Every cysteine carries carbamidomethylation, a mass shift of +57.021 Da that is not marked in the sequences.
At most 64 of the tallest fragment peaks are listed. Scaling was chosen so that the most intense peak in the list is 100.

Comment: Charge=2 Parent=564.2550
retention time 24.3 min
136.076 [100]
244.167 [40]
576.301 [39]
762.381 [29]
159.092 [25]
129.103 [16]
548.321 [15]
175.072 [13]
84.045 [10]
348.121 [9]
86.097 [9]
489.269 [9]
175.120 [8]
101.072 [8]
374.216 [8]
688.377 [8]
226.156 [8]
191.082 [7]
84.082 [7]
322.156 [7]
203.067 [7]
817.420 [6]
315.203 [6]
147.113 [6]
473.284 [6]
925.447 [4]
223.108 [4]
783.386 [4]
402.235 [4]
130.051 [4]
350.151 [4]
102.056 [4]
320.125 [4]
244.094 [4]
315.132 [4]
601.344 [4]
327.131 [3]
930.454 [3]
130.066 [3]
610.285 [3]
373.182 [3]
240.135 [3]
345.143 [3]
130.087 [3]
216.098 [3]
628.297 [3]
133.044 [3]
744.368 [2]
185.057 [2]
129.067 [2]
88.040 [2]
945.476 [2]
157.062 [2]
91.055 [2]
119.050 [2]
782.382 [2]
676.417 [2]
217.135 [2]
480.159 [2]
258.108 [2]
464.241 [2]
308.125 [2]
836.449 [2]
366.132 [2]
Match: DSYWSSSAPK (prob. 0.99)
Chemical formula: C50H70N12O18; Monoisotopic mass: 1126.4931 Da; Bonds covered: 8 of 9; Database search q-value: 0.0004; Order taken from the database: D1-S2
Assignments: 84.08 (K-NH3 immonium); 88.04 (a1); 129.10 (y1-H2O); 130.09 (y1-NH3); 136.08 (Y immonium); 147.11 (y1); 159.09 (W immonium); 175.07 (a2); 185.06 (b2-H2O); 203.07 (b2); 226.16 (y2-H2O); 244.17 (y2); 315.20 (y3); 322.16 (internal YW-CO); 348.12 (b3-H2O); 350.15 (internal YW); 366.13 (b3); 373.18 (y7-NH3++); 402.24 (y4); 489.27 (y5); 576.30 (y6); 744.37 (y7-H2O); 762.38 (y7); 925.45 (y8)

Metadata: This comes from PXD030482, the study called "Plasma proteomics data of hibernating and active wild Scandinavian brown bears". The sample was sourced from Ursus arctos arctos. Experimental condition: material: blood plasma (EDTA); extract: 50K MWCO filter permeate. For digestion, trypsin was used. Precursors were fragmented using HCD; instrument: Q Exactive HF.